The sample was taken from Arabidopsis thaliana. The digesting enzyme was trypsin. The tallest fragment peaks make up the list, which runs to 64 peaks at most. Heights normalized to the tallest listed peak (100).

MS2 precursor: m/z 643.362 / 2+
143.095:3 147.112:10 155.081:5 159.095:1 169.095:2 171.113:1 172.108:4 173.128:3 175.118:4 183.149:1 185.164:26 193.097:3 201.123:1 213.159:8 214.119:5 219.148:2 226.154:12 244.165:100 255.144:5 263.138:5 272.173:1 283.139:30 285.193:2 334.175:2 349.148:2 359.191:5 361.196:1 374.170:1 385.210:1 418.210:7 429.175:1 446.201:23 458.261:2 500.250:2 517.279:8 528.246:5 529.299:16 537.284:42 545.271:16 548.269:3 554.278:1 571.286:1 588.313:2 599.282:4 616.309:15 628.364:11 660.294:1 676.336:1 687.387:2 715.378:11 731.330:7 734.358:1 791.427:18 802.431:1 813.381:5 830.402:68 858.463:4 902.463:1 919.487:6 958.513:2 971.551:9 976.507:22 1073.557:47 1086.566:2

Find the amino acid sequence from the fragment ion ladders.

Precursor m/z 643.362, charge 2+, neutral mass 1284.709 Da.

For the y series, read from the C-terminus and start from water plus a proton (19.018):
y1 147.112: +128.094 = K
y2 244.165: +97.053 = P
y3 359.191: +115.026 = D
y4 458.261: +99.070 = V
y5 529.299: +71.038 = A
y6 628.364: +99.065 = V
y7 791.427: +163.063 = Y
y8 919.487: +128.060 = Q
y9 976.507: +57.020 = G
y10 1073.557: +97.050 = P
Whole peptide (MH+) minus the last y ion: 212.16 = a gap (could be L/I + V, in either order)

Reading, N- to C-terminus: <212.16>PGQYVAVDPK (unresolved stretches are given as masses).

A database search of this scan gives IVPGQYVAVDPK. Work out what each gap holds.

The gap of 212.16 is IV, calculated 212.152.
Calculated mass 1284.708 Da; observed 1284.709 Da.

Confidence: confident
Peak assignments:
147.112 y1
244.165 y2
359.191 y3
458.261 y4
529.299 y5
628.364 y6
791.427 y7
919.487 y8
976.507 y9
1073.557 y10
537.284 y10++
213.159 b2
226.154 y2-H2O
902.463 y8-NH3
185.164 a2
155.081 int PG
171.113 int VA
263.138 int YV
283.139 int PGQ
334.175 int YVA
349.148 int GQY
385.210 int VAVD
446.201 int PGQY
545.271 int PGQYV
616.309 int PGQYVA